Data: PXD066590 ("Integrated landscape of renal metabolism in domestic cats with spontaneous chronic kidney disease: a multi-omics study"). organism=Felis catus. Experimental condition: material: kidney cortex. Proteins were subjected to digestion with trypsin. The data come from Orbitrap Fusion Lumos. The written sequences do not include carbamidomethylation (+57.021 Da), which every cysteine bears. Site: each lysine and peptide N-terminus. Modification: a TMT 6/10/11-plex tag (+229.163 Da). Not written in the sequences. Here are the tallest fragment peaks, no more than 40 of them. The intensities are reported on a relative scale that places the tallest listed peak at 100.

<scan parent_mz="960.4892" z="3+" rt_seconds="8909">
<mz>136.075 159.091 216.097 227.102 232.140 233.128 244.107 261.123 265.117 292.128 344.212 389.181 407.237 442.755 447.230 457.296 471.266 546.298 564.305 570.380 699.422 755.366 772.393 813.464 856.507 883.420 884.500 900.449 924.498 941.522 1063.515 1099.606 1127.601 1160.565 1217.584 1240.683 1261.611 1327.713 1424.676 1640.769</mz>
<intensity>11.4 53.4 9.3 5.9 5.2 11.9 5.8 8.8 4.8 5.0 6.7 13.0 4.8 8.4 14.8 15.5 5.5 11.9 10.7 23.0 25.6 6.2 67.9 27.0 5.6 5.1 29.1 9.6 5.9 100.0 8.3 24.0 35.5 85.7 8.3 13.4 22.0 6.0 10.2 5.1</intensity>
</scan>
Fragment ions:
- 232.140: y2
- 447.230: y4
- 546.298: y5
- 772.393: y7
- 900.449: y8
- 1063.515: y9
- 1160.565: y10
- 1261.611: y11
- 1424.676: y12
- 344.212: b1
- 457.296: b2
- 570.380: b3
- 699.422: b4
- 813.464: b5
- 884.500: b6
- 941.522: b7
- 1127.601: b8
- 1240.683: b9
- 1327.713: b10
- 755.366: y7-NH3
- 883.420: y8-NH3
- 924.498: b7-NH3
- 856.507: a6
- 1099.606: a8
- 216.097: int SQ
- 227.102: int PE
- 233.128: int PY-CO
- 244.107: int GW
- 261.123: int PY
- 265.117: int YT
- 292.128: int QY
- 389.181: int PYQ
- 136.075: imm. Y
- 159.091: imm. W
Assignment: NLLENAGWISQYTPYQPEVSQGR
Posterior probability: 0.99
Modified residues: only the fixed ones
Precursor mass error: +0.2 ppm
Cleavages seen: 19 of 22
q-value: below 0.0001
Protein: Glycine cleavage system P protein (GLDC, A0ABI7X759)
Protein positions: 149-171
Organism: Felis catus
Order taken from the database: P17-E18, S20-Q21, G22-R23